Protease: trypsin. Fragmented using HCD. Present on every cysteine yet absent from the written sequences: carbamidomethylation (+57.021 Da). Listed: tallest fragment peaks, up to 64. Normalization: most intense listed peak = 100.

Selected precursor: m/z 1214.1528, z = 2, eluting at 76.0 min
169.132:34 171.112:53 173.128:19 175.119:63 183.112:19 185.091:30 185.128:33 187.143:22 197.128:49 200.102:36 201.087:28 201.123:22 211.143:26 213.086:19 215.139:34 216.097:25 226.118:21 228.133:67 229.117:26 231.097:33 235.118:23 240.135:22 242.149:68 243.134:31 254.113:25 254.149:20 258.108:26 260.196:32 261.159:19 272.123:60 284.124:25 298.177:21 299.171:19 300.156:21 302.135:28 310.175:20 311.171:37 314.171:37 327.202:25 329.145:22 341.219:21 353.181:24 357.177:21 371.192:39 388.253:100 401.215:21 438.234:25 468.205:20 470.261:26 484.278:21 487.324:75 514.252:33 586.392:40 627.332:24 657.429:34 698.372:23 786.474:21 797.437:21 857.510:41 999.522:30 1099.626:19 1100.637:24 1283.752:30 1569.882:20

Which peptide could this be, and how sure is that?
LGASTTEAQEGVAIEIAEAVVGALK
Certainty: 99%

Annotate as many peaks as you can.
171.112 = b2+, 216.097 = internal-GAS, 228.133 = internal-GVA, 242.149 = b3+, 254.113 = internal-AEA-H2O, 260.196 = y2+, 272.123 = internal-AEA, 284.124 = internal-TEA-H2O, 300.156 = internal-EAV, 302.135 = internal-TEA, 311.171 = b4-H2O+, 314.171 = internal-AIE, 327.202 = internal-AVVG, 329.145 = internal-EAQ, 341.219 = internal-GVAI, 357.177 = internal-EGVA, 371.192 = internal-AEAV, 388.253 = y4+, 487.324 = y5+, 586.392 = y6+, 657.429 = y7+, 786.474 = y8+, 857.510 = y9+, 1099.626 = y11+, 1100.637 = y11+ iso1, 1283.752 = y13+